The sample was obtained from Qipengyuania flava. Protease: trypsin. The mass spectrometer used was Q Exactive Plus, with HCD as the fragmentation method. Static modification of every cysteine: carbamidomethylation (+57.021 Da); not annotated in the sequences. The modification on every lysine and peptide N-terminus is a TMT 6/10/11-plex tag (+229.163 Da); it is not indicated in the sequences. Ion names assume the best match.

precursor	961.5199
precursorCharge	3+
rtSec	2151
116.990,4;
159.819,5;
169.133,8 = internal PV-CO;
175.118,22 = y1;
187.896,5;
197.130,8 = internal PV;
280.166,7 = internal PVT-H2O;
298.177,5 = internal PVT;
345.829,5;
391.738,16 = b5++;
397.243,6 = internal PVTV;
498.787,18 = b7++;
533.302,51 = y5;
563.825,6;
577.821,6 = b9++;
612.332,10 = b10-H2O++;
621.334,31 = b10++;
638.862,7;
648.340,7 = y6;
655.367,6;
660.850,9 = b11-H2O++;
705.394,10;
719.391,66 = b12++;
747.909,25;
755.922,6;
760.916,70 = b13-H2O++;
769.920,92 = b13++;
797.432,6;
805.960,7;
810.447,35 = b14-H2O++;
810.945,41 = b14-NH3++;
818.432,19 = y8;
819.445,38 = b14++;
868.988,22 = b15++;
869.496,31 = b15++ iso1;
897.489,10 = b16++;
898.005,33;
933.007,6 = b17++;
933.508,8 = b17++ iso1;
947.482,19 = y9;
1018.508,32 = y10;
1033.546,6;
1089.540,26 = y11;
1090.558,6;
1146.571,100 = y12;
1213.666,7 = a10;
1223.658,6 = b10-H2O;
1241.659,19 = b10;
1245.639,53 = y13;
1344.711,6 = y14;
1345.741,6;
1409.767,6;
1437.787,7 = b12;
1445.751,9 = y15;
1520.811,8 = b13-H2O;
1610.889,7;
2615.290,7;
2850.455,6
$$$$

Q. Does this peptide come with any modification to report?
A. No modifications to list.

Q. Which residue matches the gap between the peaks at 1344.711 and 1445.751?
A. The gap comes to 101.040. The residue that fits is threonine (T), residue mass 101.048.

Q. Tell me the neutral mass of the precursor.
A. 2881.538 Da, obtained as 3 × (m/z − 1.00728).

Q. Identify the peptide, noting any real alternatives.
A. {"IARPDVDSASPVTVVGAAEVADTGTVR": 0.99}